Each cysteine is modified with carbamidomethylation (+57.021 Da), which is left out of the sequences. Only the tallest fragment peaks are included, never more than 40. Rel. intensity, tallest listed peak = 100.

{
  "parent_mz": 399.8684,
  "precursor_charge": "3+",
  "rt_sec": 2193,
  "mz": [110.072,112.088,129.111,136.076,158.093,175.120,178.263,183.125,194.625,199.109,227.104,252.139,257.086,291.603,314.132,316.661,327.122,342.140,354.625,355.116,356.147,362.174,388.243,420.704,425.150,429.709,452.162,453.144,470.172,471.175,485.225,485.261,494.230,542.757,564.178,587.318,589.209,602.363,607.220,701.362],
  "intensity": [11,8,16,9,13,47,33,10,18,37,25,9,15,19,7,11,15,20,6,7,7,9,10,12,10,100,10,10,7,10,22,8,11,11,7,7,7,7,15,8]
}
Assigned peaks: R-NH3 immonium (112.088); y1-NH3+ (158.093); y1+ (175.120); y3++ (194.625); PE-CO internal (199.109); PE internal (227.104); y4++ (252.139); y5++ (316.661); EPE internal (356.147); y9+++ (362.174); y3+ (388.243); y7-H2O++ (420.704); y7++ (429.709); PEEN(+0.98) internal (471.175); y8-H2O++ (485.225); y4-H2O+ (485.261); y8++ (494.230); y9++ (542.757)
Candidates, best first:
1. LPEPEEN(+0.98)GRR, probability 99%
PTMs: deamidation on N7 | Error: +4.0 ppm | Explained intensity: 59% | Cleavages seen: 7 of 9 | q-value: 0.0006 | Protein match: Metallo-beta-lactamase family protein (RHE_CH02621, Q2K6Z3) | Observed mass: 1196.583 Da

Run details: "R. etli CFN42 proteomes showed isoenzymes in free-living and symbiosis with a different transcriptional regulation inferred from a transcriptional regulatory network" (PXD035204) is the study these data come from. The origin of the sample is Rhizobium etli CFN 42. Conditions of this sample: strain: CFN42; material: bacteroids from root nodules; setting: symbiosis with Phaseolus vulgaris; time: 18 days post-inoculation. Protease used: trypsin. Acquired on LTQ with HCD.